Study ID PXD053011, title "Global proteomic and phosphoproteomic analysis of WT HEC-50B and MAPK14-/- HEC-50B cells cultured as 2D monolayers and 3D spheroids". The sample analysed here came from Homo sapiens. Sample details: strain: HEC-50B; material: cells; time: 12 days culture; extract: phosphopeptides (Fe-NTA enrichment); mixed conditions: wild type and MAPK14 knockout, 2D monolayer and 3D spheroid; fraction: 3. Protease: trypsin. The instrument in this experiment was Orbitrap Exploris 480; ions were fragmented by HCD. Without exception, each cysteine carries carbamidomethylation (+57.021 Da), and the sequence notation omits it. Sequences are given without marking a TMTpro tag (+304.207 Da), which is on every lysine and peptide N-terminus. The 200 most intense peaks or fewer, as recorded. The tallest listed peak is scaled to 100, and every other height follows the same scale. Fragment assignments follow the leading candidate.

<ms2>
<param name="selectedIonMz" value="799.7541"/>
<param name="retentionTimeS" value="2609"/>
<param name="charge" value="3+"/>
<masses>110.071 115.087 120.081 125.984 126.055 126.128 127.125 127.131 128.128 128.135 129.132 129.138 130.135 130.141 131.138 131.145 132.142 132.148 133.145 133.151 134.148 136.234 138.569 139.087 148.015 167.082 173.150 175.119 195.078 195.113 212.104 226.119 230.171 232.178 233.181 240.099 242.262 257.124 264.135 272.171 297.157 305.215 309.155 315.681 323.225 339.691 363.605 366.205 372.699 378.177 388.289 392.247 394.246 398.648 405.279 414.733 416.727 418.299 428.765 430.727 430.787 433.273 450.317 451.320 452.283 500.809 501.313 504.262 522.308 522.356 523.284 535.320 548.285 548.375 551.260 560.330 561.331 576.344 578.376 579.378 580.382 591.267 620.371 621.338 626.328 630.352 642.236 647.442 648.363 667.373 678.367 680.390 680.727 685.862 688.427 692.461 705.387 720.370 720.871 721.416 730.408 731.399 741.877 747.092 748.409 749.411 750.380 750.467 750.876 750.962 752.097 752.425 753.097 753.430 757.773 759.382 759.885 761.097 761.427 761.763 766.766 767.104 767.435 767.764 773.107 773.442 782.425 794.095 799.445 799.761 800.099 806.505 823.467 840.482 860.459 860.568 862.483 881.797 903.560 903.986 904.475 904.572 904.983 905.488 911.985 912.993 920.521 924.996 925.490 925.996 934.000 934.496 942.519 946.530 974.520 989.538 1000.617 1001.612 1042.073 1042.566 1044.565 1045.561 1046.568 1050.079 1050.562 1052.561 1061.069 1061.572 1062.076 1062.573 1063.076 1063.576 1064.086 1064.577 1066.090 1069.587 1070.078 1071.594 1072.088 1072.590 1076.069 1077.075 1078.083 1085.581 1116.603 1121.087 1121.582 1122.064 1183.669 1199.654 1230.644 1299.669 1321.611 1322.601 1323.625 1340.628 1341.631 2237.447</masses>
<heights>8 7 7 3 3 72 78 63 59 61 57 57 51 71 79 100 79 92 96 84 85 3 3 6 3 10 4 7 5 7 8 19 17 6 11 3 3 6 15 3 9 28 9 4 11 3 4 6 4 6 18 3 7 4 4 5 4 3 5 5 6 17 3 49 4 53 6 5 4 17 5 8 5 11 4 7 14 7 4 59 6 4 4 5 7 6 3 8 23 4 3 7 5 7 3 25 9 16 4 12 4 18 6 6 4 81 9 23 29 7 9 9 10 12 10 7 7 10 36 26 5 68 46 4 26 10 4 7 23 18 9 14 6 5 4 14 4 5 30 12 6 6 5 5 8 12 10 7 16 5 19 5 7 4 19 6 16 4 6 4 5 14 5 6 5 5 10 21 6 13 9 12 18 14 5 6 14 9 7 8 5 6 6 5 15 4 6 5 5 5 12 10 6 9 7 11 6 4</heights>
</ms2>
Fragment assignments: 451.320: y1 +K, 522.356: y2 +A, 579.378: y3 +G, 692.461: y4 +L, 806.505: y5 +N, 903.560: y6 +P, 452.283: y6²⁺, 1000.617: y7 +P, 500.809: y7²⁺, 433.273: b1 +Q, 561.331: b2 +Q, 648.363: b3 +S, 749.411: b4 +T, 974.520: b6 +PQ, 1045.561: b7 +A, 1116.603: b8 +A, 1230.644: b9 +N, 535.320: y8-H3PO4²⁺, 1183.669: y9-H3PO4, 934.000: y16-H3PO4²⁺, 630.352: b3-H2O, 731.399: b4-H2O, 1299.669: b10-H3PO4, 405.279: a1, 620.371: a3, 721.416: a4, 946.530: a6, 195.113: int. PP, 212.104: int. PN, 226.119: int. PQ, 257.124: int. AAN, 297.157: int. PQA, 309.155: int. PPN, 305.215: whole tag, 126.128: tag reporter, 127.125: tag reporter, 127.131: tag reporter, 128.128: tag reporter, 128.135: tag reporter, 129.132: tag reporter, 129.138: tag reporter, 130.135: tag reporter, 130.141: tag reporter, 131.138: tag reporter, 131.145: tag reporter, 132.142: tag reporter, 132.148: tag reporter, 133.145: tag reporter, 133.151: tag reporter, 134.148: tag reporter, 501.313: y7²⁺ M+1, 580.382: y3 M+1, 934.496: y16-H3PO4²⁺ M+1, 1001.612: y7 M+1, 1046.568: b7 M+1
Peptide candidates:
1. QQSTPQAANS[+79.9663]PPNLGAK, confident
PTMs: phosphorylation on S10
Monoisotopic mass: 2396.2346 Da
Explained intensity: 60%
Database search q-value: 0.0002
Source protein: Lysine-specific demethylase 3A (KDM3A, Q9Y4C1)
Location: 316-332
Protein's organism: Homo sapiens
Measured neutral mass: 2396.240 Da
Order not shown by the fragments: P5-Q6